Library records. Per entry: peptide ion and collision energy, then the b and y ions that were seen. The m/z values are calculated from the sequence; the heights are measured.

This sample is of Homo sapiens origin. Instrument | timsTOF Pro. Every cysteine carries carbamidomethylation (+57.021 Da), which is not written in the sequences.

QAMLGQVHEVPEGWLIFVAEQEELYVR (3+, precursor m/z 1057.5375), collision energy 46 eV
274.187 67 y2
437.251 40 y3
533.264 70 y8²⁺
550.335 55 y4
595.803 73 b11²⁺
688.835 70 b13²⁺
781.875 64 b14²⁺
808.420 55 y6
838.417 92 b15²⁺
894.959 58 b16²⁺
936.479 51 y7
968.493 81 b17²⁺
994.477 35 b9
1018.027 6 b18²⁺
1039.533 62 y17²⁺
1065.521 100 y8
1093.546 28 b10
1136.558 44 y9
1235.627 28 y10
1246.618 53 b22²⁺
1376.663 21 b13
1382.695 45 y11
1495.779 34 y12

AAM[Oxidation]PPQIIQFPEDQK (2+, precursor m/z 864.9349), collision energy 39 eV
275.171 81 y2
290.117 100 b3
484.222 99 b5
616.294 60 y5
725.365 92 b7
891.421 66 y7
1004.505 58 y8
1342.700 59 y11
1439.753 67 y12

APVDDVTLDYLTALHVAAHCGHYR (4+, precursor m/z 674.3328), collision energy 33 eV
498.219 36 b5
532.263 67 y4
597.288 24 b6
604.281 64 y10²⁺
660.823 57 y11²⁺
696.341 46 y12²⁺
746.865 53 y13²⁺
803.407 48 y14²⁺
829.352 36 y6
862.449 86 b16²⁺
897.967 42 b17²⁺
900.389 43 y7
926.447 44 b9
933.486 72 b18²⁺
942.452 100 y16²⁺
971.426 54 y8
998.994 68 y17²⁺
1049.518 44 y18²⁺
1070.495 62 y9
1207.554 46 y10